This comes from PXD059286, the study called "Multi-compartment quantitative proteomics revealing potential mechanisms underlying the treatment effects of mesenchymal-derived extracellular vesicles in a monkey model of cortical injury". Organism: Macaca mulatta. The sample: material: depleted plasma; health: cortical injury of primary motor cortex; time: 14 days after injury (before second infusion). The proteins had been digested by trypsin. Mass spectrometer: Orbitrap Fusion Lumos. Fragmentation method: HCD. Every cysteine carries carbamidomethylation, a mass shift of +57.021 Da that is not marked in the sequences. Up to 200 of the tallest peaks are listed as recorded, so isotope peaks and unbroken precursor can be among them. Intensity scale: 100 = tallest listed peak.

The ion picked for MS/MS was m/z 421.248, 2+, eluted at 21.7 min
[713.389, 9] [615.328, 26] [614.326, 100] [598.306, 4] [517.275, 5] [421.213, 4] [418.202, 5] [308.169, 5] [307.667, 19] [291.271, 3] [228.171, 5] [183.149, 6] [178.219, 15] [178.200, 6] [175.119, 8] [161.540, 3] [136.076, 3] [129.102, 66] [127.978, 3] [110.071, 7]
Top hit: KVPVNER (confident)
Monoisotopic mass: 840.4818 Da; Explained intensity: 60%; Backbone bonds with an ion: 5 of 6; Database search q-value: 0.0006; Precursor neutral mass: 840.481 Da; Termini: one end was not made by the enzyme; Residues whose order the peaks leave open: N5-E6
Annotated peaks: y1 at 175.12 | b2 at 228.17 | y5^2 at 307.67 | y5^2 isotope at 308.17 | y3 at 418.20 | y4 at 517.28 | y5 at 614.33 | y5 isotope at 615.33 | y6 at 713.39